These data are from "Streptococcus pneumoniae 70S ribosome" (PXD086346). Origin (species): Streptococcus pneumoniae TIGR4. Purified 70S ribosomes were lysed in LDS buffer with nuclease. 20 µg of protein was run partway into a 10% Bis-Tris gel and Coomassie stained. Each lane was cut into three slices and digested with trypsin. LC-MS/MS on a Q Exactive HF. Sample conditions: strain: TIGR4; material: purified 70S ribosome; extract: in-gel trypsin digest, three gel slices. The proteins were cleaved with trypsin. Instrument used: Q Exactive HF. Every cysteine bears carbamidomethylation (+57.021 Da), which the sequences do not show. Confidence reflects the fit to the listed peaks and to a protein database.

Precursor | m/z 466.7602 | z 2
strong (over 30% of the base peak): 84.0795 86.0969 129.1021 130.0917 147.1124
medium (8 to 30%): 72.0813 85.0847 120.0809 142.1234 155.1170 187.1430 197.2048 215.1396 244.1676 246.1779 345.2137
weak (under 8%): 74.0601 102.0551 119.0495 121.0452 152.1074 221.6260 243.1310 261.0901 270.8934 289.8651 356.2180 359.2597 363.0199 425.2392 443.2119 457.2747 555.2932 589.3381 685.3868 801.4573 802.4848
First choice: LTEMITPK (0.98)
Modifications: none
Calculated monoisotopic mass: 931.5049 Da
Precursor mass error: +1.1 ppm
Share of listed intensity explained: 62%
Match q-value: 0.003
Source protein: Ribosome-binding ATPase YchF (ychF, A0A0H2UMR5)
Residues: 54-61
Protein's organism: Streptococcus pneumoniae
Order not fixed by the main ion series: L1-T2, M4-I5
Ion assignments: T immonium (74.0601); K-NH3 immonium (84.0795); L/I immonium (86.0969); E immonium (102.0551); y1-H2O (129.1021); y1 (147.1124); a2 (187.1430); b2 (215.1396); y2 (244.1676); y3 (345.2137); y5 (589.3381)